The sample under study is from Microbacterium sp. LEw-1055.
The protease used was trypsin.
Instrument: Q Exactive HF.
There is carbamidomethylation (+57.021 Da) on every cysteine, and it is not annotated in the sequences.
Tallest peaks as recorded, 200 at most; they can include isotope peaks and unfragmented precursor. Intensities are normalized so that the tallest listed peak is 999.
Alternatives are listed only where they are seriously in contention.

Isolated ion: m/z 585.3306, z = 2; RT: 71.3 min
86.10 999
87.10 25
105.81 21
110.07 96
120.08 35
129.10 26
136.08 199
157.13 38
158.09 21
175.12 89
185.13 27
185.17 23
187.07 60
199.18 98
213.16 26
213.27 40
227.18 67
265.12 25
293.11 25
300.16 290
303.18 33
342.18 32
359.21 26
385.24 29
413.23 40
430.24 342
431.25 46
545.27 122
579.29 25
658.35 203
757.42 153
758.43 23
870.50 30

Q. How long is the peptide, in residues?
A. Number of residues: 11.

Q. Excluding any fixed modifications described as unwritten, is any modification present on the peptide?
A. No.

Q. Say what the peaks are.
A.
86.10: imm(L/I)
87.10: imm(L/I) isotope
158.09: y1-NH3
175.12: y1
185.17: int LV-CO
187.07: b2
199.18: int LL-CO
213.16: int LV
227.18: int LL
300.16: b3
342.18: y3-NH3
359.21: y3
385.24: a4
413.23: b4
430.24: y4
431.25: y4 isotope
545.27: y5
658.35: y6
757.42: y7
758.43: y7 isotope
870.50: y8

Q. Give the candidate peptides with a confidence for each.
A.
1. ADLLVLDAPSR (0.99)

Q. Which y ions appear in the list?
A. y1, y3, y4, y5, y6, y7 and y8.

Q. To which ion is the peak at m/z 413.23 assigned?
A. m/z 413.23: b4, the first 4 residues (ADLL), charge 1+.

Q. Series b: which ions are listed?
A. b2, b3 and b4.